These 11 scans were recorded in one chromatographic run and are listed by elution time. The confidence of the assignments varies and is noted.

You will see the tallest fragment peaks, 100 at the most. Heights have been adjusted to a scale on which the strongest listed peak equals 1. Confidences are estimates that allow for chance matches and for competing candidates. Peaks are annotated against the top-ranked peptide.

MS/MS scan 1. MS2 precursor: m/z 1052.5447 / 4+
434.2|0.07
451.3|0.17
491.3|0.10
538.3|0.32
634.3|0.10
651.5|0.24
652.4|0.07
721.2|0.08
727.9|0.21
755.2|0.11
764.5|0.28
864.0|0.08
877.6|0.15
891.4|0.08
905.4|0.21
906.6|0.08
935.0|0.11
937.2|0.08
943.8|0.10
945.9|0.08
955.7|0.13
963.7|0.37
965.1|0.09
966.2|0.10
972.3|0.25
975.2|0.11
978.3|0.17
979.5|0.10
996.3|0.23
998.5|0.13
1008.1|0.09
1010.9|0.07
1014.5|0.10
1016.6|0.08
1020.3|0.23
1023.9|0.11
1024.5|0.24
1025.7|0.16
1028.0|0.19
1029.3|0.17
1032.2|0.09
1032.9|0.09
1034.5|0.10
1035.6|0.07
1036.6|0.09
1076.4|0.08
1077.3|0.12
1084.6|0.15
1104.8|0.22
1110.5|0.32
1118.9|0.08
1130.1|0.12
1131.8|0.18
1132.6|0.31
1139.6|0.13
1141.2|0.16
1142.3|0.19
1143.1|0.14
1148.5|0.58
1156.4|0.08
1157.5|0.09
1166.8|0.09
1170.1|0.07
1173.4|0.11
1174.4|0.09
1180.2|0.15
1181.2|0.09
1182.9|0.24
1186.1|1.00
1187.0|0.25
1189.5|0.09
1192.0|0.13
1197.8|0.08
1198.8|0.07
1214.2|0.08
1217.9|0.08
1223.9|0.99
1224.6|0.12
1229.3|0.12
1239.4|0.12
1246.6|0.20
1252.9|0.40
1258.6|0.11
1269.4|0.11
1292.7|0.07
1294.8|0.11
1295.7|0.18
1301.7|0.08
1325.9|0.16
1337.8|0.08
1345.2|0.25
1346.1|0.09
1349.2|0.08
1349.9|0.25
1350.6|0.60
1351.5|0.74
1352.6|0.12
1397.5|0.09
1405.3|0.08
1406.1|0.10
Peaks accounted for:
1131.8	y20^2
434.2	b1
634.3	b3
721.2	b4
996.3	b6
1156.4	b7
1269.4	b8
1397.5	b9
1084.6	b16^2
1141.2	b17^2
1349.2	b23^2
1016.6	y6-NH3
978.3	b6-H2O
979.5	b6-H2O isotope
Interpretation: [TMTpro]-EAESC[Carbamidomethyl]DC[Carbamidomethyl]LQGFQLTHSLGGGTGSGM[Oxidation]GTLLISK[TMTpro]IR picked at isotope +2, probability 30% / [TMTpro]-EAESC[Carbamidomethyl]DC[Carbamidomethyl]LQGFQLTHSLGGGTGSGM[Oxidation]GTLLLSK[TMTpro]IR picked at isotope +2, probability 30%
I/L variants: identical fragment masses.

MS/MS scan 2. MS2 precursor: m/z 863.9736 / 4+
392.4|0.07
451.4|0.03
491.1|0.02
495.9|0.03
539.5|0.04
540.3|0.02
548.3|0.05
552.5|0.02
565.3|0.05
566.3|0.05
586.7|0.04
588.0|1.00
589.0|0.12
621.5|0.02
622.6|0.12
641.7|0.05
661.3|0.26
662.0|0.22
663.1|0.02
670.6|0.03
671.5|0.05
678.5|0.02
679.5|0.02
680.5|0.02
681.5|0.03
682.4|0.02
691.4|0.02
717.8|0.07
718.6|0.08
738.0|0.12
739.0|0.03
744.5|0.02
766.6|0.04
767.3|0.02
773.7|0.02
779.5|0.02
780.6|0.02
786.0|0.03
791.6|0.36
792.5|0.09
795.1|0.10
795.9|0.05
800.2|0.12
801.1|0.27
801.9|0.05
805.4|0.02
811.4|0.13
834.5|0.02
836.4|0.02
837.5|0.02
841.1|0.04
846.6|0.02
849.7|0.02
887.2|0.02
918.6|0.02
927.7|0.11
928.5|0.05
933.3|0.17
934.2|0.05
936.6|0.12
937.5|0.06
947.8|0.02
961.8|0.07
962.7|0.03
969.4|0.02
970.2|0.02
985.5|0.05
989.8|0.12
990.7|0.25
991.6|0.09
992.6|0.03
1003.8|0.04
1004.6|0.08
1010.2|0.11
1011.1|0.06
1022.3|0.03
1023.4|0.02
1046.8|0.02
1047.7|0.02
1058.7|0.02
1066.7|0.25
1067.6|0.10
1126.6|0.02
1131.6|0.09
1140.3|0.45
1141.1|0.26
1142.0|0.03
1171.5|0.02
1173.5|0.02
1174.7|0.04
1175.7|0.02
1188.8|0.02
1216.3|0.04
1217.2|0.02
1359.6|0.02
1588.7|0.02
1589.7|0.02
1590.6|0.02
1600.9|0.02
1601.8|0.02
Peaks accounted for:
451.4	y1
548.3	y2
539.5	y4^2
1174.7	y5
588.0	y5^2
661.3	y6^2
791.6	y8^2
841.1	y9^2
1046.8	y14^2
1216.3	y17^2
811.4	y17^3
681.5	b12^2
738.0	b13^2
766.6	b14^2
1588.7	b15
795.1	b15^2
936.6	b18^2
1010.2	b19^2
1066.7	b20^2
1140.3	b21^2
1188.8	b22^2
927.7	b18-H2O^2
933.3	y11^2 or b8-H2O
1175.7	y5 isotope
1589.7	b15 isotope
Interpretation: THTC[Carbamidomethyl]PPC[Carbamidomethyl]PAPELLGGPSVFLFPPK[TMTpro]PK[TMTpro], probability 99%
Formula: C148[13C]14H252N34[15N]4O40S2; Calculated mass: 3451.8646 Da

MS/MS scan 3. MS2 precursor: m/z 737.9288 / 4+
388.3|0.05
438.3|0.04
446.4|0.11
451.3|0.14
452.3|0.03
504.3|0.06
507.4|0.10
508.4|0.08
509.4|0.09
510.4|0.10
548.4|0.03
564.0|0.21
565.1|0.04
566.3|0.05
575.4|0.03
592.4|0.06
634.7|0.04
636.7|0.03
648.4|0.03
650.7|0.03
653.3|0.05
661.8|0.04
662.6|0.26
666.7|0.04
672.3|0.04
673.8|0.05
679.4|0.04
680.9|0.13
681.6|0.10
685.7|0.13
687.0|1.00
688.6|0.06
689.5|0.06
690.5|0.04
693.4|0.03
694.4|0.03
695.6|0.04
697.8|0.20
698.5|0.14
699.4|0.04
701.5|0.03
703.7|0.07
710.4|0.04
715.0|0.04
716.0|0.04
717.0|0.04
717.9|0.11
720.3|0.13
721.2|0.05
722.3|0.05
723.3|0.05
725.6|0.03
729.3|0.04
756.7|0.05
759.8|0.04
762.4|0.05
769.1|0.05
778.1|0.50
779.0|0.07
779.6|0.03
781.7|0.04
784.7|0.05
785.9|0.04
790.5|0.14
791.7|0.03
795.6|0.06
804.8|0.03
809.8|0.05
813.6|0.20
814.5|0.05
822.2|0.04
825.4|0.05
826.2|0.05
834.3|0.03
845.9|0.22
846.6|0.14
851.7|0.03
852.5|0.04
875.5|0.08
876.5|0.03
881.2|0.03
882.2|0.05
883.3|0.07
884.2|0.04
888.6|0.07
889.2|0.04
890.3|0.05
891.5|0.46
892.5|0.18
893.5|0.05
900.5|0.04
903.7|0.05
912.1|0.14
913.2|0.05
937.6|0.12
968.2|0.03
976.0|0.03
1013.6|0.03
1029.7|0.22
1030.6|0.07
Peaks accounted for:
451.3	y1
566.3	y2
679.4	y3
891.5	y5
446.4	y5^2
790.5	y9^2
912.1	y12^2
900.5	b5
1013.6	b6
507.4	b6^2
564.0	b7^2
685.7	b10^2
778.1	b12^2
813.6	b13^2
1029.7	b14^2
452.3	y1 isotope
892.5	y5 isotope
Interpretation: [TMTpro]-ATFYLLIGN[Deamidated]ANAAK[TMTpro]PDLDK[TMTpro], probability 90%
Formula: C117[13C]21H221N25[15N]6O38; Calculated mass: 2947.6840 Da

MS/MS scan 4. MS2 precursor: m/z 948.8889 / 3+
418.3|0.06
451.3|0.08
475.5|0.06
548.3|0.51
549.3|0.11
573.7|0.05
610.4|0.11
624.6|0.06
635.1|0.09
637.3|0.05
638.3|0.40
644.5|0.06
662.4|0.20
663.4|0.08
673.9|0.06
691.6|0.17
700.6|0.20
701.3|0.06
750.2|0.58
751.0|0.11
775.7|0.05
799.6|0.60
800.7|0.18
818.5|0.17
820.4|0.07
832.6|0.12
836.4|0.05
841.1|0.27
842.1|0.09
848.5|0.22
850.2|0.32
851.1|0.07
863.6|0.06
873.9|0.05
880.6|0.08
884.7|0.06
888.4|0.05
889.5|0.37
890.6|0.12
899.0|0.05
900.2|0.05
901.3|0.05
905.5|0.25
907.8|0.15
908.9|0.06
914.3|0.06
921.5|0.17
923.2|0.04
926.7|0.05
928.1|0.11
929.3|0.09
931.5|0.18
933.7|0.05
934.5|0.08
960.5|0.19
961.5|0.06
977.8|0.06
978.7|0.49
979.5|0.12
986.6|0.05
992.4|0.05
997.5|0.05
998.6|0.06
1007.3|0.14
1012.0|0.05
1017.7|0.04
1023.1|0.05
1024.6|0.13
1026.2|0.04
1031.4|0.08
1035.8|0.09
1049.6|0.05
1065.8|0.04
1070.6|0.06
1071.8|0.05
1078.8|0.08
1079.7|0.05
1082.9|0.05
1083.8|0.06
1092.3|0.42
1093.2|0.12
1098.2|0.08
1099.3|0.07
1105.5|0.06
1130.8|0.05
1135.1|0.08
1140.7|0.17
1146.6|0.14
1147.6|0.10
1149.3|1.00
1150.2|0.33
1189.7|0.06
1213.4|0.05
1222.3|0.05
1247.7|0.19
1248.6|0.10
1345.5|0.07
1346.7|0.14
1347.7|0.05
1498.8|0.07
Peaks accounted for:
451.3	y1
548.3	y2
662.4	y3
832.6	y5
889.5	y6
960.5	y7
1146.6	y9
1247.7	y10
1346.7	y11
673.9	y11^2
700.6	b10^2
1498.8	b11
750.2	b11^2
799.6	b12^2
850.2	b13^2
907.8	b14^2
978.7	b16^2
1007.3	b17^2
1035.8	b18^2
1092.3	b19^2
1149.3	b20^2
841.1	b13-H2O^2
549.3	y2 isotope
663.4	y3 isotope
890.6	y6 isotope
961.5	y7 isotope
1248.6	y10 isotope
1347.7	y11 isotope
Interpretation: [TMTpro]-VFHLLGVDTLVVTN[Deamidated]AAGGLNPK[TMTpro], probability 99%
Formula: C118[13C]14H216N28[15N]4O36; Calculated mass: 2843.6406 Da

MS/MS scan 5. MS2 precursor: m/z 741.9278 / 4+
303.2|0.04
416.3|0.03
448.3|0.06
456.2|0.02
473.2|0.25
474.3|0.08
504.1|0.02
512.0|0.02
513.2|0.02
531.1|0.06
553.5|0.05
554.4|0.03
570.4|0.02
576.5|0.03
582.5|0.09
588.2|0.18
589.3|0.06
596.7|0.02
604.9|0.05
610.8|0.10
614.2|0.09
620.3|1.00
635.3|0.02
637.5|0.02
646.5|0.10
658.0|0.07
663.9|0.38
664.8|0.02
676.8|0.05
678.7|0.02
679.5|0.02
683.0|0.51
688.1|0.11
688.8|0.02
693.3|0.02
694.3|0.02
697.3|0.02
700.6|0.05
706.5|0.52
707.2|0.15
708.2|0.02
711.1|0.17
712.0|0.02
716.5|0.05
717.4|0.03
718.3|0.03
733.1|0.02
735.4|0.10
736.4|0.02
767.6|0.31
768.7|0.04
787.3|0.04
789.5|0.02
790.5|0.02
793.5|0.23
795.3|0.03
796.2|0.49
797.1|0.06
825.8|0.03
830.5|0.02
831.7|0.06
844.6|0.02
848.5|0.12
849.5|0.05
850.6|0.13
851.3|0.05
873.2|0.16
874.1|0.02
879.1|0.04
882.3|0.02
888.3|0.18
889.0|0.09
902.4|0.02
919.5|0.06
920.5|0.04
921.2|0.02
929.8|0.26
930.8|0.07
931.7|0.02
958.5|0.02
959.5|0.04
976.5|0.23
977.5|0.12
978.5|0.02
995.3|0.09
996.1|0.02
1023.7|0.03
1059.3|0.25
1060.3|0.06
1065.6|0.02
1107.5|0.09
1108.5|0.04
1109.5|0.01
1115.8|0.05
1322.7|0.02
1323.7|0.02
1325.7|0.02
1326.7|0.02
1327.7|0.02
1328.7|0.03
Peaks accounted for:
303.2	y2
416.3	y3
473.2	y4
588.2	y5
735.4	y6
848.5	y7
919.5	y8
976.5	y9
1107.5	y10
610.8	y11^2
688.1	y13^2
716.5	y14^2
646.5	b7^2
711.1	b8^2
767.6	b9^2
796.2	b10^2
873.2	b12^2
929.8	b13^2
995.3	b14^2
1023.7	b15^2
1059.3	b16^2
1115.8	b17^2
456.2	y4-NH3
902.4	y8-NH3
958.5	y9-H2O
959.5	y9-NH3
474.3	y4 isotope
589.3	y5 isotope
736.4	y6 isotope
849.5	y7 isotope
920.5	y8 isotope
977.5	y9 isotope
1108.5	y10 isotope
Interpretation: [TMTpro]-TGK[TMTpro]PLSVELGPGIMGAIFDGIQR, probability 99%
Formula: C121[13C]14H224N30[15N]4O37S; Calculated mass: 2963.6763 Da

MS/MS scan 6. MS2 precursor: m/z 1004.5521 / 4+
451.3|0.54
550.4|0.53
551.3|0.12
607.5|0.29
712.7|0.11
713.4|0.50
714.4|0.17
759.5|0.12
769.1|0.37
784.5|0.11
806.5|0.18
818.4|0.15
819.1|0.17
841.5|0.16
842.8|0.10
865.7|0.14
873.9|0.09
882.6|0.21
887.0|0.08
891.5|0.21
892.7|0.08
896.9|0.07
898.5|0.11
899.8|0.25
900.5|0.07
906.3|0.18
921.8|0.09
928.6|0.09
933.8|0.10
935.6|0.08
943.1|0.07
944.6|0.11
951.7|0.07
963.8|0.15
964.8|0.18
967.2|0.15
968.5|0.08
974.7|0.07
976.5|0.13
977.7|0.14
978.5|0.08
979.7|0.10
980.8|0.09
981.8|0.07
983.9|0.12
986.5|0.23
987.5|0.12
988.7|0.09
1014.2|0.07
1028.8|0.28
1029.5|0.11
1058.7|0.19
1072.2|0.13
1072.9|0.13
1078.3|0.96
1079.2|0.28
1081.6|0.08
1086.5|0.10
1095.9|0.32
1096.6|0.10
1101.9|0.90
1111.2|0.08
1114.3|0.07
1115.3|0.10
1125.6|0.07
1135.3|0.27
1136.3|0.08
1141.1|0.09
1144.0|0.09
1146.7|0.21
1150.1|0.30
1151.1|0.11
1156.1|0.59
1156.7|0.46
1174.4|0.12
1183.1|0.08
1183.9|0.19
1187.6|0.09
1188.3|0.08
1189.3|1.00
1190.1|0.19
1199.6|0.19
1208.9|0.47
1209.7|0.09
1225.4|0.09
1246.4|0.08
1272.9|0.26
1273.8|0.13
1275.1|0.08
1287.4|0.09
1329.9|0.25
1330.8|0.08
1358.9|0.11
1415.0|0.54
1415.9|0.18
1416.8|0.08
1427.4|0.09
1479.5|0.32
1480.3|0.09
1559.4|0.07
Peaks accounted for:
451.3	y1
550.4	y2
713.4	y3
784.5	y4
841.5	y5
898.5	y6
1058.7	y7
1187.6	y8
607.5	b5^2
712.7	b7^2
769.1	b8^2
882.6	b10^2
1028.8	b12^2
1078.3	b13^2
1135.3	b14^2
1208.9	b15^2
1272.9	b16^2
1329.9	b17^2
1415.0	b19^2
1479.5	b20^2
1559.4	b21^2
551.3	y2 isotope
714.4	y3 isotope
Interpretation: [TMTpro]-LFDTK[TMTpro]PLIVQYEVNFQNGIEC[Carbamidomethyl]GGAYVK[TMTpro], probability 99%
Formula: C166[13C]21H291N37[15N]6O51S; Calculated mass: 4014.1746 Da

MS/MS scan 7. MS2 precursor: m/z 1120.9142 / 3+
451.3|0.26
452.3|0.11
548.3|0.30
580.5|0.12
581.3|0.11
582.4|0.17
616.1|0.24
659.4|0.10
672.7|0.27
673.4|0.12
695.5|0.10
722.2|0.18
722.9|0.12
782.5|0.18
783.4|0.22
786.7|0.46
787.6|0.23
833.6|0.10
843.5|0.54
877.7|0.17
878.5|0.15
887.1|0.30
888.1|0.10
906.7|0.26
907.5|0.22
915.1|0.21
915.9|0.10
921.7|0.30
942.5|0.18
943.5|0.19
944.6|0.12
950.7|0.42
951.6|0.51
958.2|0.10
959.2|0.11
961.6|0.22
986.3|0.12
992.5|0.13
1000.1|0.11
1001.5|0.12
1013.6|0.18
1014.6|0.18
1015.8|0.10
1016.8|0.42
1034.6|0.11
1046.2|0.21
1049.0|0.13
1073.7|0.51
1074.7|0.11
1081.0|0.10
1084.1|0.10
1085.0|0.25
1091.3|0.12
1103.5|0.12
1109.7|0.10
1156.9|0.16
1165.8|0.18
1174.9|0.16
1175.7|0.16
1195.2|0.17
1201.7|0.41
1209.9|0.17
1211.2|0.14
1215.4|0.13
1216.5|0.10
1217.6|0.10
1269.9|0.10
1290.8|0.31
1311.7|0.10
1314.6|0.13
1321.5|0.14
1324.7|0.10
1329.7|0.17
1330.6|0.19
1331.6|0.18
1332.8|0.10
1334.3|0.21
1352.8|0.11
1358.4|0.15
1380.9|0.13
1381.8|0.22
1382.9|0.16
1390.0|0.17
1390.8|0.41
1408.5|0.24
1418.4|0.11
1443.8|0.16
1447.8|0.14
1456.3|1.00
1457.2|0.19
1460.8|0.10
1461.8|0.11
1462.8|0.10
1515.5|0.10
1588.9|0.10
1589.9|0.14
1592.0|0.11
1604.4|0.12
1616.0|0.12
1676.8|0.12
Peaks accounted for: no assignments
Interpretation: no reliable match

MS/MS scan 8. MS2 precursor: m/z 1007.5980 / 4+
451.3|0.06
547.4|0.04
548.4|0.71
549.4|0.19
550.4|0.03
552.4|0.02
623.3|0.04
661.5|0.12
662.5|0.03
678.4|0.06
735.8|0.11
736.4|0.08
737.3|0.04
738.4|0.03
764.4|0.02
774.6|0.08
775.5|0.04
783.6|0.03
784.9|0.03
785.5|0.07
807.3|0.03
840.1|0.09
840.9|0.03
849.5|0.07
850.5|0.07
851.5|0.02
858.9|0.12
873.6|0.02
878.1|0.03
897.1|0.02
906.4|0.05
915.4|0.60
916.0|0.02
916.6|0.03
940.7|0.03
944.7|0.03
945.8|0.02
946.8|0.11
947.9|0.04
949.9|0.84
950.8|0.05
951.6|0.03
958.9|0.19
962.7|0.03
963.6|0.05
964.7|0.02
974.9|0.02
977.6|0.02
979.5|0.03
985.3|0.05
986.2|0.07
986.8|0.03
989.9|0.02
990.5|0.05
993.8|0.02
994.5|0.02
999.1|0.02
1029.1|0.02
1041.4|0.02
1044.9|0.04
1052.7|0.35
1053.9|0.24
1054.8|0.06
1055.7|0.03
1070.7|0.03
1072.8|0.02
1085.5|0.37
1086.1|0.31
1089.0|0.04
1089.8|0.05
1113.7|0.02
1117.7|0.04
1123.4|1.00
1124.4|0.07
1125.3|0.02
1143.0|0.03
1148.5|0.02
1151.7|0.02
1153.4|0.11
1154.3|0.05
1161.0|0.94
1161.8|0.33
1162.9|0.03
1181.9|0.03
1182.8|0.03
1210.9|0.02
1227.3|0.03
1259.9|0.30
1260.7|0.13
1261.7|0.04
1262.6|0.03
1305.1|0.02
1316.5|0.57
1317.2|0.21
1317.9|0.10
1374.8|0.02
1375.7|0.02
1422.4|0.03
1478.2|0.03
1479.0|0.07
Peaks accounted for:
451.3	y1
548.4	y2
661.5	y3
774.6	y4
873.6	y5
944.7	y6
1072.8	y7
906.4	b5
840.1	b9^2
946.8	b12^2
1153.4	b16^2
1259.9	b19^2
1316.5	b20^2
549.4	y2 isotope
662.5	y3 isotope
775.5	y4 isotope
Interpretation: [TMTpro]-N[Deamidated]DEELNK[TMTpro]LLGGVTIAQGGVLPNIQAVLLPK[TMTpro], probability 70% / [TMTpro]-NDEELN[Deamidated]K[TMTpro]LLGGVTIAQGGVLPNIQAVLLPK[TMTpro], probability 25%
Positional isomers that this scan does not fully resolve.

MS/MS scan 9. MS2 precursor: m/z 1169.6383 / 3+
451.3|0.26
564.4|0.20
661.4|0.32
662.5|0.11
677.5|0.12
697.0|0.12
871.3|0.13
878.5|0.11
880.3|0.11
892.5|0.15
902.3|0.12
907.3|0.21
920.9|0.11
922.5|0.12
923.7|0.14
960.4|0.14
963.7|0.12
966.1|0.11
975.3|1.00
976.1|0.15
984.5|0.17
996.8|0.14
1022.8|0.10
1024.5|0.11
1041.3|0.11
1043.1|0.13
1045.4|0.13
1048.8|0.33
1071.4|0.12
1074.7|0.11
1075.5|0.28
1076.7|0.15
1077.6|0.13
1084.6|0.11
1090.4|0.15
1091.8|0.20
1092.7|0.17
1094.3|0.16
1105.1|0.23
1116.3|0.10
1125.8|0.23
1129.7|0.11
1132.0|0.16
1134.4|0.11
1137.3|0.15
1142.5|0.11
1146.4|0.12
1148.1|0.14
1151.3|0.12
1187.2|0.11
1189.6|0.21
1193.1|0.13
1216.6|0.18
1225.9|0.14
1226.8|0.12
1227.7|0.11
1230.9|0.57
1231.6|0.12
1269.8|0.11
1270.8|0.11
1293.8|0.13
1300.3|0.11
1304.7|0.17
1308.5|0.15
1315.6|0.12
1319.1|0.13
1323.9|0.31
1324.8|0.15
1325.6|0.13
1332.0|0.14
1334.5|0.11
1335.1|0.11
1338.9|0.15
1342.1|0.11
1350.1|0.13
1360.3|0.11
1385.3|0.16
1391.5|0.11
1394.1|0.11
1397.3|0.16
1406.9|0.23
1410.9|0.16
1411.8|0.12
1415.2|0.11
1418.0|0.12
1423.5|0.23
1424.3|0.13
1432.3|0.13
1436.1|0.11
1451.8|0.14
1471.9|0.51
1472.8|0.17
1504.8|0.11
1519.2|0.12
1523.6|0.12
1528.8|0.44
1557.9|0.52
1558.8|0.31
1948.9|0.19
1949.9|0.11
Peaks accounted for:
451.3	y1
564.4	y2
677.5	y3
975.3	y14^2
1048.8	y15^2
1423.5	y22^2
1523.6	y24^2
661.4	b4
1323.9	b10
1410.9	b11
1557.9	b12
1193.1	b19^2
1315.6	b21^2
1415.2	b23^2
1471.9	b24^2
1528.8	b25^2
662.5	b4 isotope
1324.8	b10 isotope
1411.8	b11 isotope
1558.8	b12 isotope
Interpretation: [TMTpro]-GVSLPLGFTFSFPC[Carbamidomethyl]QQNSLDESILLK[TMTpro] picked at isotope +1, probability 90%
Formula: C148[13C]14H255N33[15N]4O46S; Calculated mass: 3504.8824 Da

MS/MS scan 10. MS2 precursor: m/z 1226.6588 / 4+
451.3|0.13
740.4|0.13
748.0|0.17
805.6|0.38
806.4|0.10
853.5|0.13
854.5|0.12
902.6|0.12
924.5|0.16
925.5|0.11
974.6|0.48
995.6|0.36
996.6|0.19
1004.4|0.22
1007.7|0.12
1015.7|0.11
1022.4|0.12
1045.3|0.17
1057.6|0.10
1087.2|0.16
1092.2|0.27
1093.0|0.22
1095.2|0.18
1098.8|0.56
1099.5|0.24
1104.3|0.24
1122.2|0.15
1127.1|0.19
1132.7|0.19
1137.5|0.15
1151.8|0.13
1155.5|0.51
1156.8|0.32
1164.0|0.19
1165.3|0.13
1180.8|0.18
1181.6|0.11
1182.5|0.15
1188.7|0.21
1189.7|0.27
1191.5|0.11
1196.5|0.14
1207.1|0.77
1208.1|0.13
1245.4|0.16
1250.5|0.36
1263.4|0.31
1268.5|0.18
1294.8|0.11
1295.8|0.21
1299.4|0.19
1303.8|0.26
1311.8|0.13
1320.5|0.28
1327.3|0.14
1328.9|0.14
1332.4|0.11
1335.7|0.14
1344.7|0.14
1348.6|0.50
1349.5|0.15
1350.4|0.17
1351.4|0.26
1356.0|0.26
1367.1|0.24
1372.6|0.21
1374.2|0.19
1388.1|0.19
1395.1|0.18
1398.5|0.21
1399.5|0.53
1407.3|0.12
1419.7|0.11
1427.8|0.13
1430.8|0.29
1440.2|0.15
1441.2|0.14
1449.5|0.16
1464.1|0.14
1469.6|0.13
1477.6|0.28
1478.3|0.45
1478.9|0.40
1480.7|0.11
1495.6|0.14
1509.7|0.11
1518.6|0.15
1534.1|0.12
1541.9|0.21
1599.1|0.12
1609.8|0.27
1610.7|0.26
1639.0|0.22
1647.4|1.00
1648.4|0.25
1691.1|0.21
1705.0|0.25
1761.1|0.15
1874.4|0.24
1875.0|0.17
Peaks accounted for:
451.3	y1
1518.6	y9
902.6	y11^2
1207.1	y17^2
1263.4	y18^2
1348.6	y20^2
1449.5	y22^2
1478.3	y23^2
1541.9	y24^2
1098.8	y26^3
1874.4	y30^2
740.4	b4
853.5	b5
924.5	b6
995.6	b7
1155.5	b8
748.0	b11^2
1609.8	b12
805.6	b12^2
974.6	b15^2
1104.3	b18^2
1132.7	b19^2
1407.3	b24^2
1137.5	b8-H2O
925.5	b6 isotope
996.6	b7 isotope
1610.7	b12 isotope
Interpretation: [TMTpro]-GHLQIAAC[Carbamidomethyl]PNQDPLQGTTGLIPLLGIDVWEHAYYLQYK[TMTpro] picked at isotope +2, probability 95%
Formula: C213[13C]14H348N52[15N]4O62S; Calculated mass: 4900.5871 Da

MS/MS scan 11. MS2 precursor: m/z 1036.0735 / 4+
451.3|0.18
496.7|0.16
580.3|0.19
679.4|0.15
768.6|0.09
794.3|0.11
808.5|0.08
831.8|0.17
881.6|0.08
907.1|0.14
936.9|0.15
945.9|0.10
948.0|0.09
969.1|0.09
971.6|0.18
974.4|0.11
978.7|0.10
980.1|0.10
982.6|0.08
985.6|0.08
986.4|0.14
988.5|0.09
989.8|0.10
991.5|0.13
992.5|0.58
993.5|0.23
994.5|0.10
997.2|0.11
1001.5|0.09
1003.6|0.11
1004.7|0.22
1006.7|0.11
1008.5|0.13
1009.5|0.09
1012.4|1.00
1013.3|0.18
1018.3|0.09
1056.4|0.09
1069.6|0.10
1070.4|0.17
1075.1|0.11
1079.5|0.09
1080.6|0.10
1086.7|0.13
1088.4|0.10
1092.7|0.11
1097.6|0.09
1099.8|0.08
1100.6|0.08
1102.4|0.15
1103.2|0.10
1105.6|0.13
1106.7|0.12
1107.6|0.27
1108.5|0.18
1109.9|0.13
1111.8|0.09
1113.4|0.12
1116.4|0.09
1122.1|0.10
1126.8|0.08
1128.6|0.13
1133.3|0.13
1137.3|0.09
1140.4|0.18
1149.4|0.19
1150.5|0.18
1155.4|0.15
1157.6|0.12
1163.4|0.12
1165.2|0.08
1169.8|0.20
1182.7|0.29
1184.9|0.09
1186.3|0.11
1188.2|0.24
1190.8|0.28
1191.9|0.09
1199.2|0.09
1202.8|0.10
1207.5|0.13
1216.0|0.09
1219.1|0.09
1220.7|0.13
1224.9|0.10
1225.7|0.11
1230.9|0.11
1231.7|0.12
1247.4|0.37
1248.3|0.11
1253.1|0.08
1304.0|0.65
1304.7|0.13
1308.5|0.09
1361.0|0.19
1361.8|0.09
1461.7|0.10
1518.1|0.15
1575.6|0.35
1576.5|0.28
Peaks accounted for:
451.3	y1
580.3	y2
679.4	y3
808.5	y4
992.5	y6
1107.6	y7
1220.7	y8
768.6	y11^2
1169.8	b8
1069.6	b17^2
1126.8	b18^2
1190.8	b19^2
1247.4	b20^2
1304.0	b21^2
1361.0	b22^2
1518.1	b25^2
1575.6	b26^2
993.5	y6 isotope
1108.5	y7 isotope
Interpretation: [TMTpro]-VIDPLDVIYGISLQGLHNQLLNSNLDPSEVEK[TMTpro], probability 99%
Formula: C173[13C]14H304N42[15N]4O58; Calculated mass: 4140.2604 Da

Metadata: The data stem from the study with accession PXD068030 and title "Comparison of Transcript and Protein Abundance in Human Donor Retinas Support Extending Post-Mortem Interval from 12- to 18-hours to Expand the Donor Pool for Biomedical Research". The sample derives from Homo sapiens. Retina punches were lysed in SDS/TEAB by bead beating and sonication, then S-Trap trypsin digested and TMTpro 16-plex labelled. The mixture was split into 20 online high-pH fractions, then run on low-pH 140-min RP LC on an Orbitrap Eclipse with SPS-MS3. Conditions of this sample: material: retina (macular punch inferior to fovea); mixed in multiplex: post-mortem interval 12 h and 18 h, 7 donors; fraction: high pH fraction 35% acetonitrile. Proteins were cut into peptides with trypsin. Fragment spectra were generated by CID and measured on Orbitrap Eclipse. Fragment masses are of low resolution, good to about 0.5 m/z.